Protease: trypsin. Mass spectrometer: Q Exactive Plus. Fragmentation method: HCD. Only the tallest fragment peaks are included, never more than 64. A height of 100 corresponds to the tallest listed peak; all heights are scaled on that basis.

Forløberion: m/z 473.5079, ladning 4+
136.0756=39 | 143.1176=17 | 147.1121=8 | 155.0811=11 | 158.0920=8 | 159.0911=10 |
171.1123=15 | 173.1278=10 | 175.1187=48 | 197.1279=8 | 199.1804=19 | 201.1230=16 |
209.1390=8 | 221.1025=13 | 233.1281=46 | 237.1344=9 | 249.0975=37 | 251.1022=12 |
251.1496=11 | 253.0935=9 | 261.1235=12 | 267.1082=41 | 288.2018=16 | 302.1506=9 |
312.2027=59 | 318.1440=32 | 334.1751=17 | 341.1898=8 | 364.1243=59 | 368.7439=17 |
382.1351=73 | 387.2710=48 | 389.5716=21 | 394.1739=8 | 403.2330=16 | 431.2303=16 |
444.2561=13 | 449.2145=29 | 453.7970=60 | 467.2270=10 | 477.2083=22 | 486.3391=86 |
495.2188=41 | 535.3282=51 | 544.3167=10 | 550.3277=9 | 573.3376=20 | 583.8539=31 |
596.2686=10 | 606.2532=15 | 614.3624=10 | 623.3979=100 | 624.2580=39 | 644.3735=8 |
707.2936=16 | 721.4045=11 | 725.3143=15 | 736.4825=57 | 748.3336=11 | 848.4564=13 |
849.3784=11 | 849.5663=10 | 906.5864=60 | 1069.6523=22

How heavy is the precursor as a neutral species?
The expression (m/z − 1.00728) × 4 evaluates to 1890.002 Da.

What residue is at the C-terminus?
R = arginine.

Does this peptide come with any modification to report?
The answer is no.

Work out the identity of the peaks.
136.08: immonium Y | 143.12: int(GL-CO) | 158.09: y1-NH3 | 171.11: int(GL) | 175.12: y1 | 209.14: int(HV-CO) | 233.13: int(PY-CO) | 237.13: int(HV) | 249.10: b2-H2O | 251.15: int(LH) | 253.09: int(HD) | 261.12: int(PY) | 267.11: b2 | 288.20: y2 | 312.20: y5^2+ | 318.14: int(PYG) | 334.18: int(YGL) | 364.12: b3-H2O | 368.74: y6^2+ | 382.14: b3 | 387.27: y3 | 389.57: y10^3+ | 431.23: int(PYGL) | 453.80: y8^2+ | 467.23: a4 | 477.21: b4-H2O | 486.34: y4 | 495.22: b4 | 535.33: y9^2+ | 583.85: y10^2+ | 596.27: a5 | 606.25: b5-H2O | 623.40: y5 | 624.26: b5 | 707.29: b6-H2O | 725.31: b6 | 736.48: y6 | 849.57: y7 | 906.59: y8 | 1069.65: y9

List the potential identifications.
EHDIETPYGLLHVVIR
Reliability: very high

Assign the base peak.
Peak m/z 623.3979 -> y5: the last 5 residues (HVVIR), charge 1+.

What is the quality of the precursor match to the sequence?
From the calculated m/z, 473.5073, an error of +1.3 ppm follows.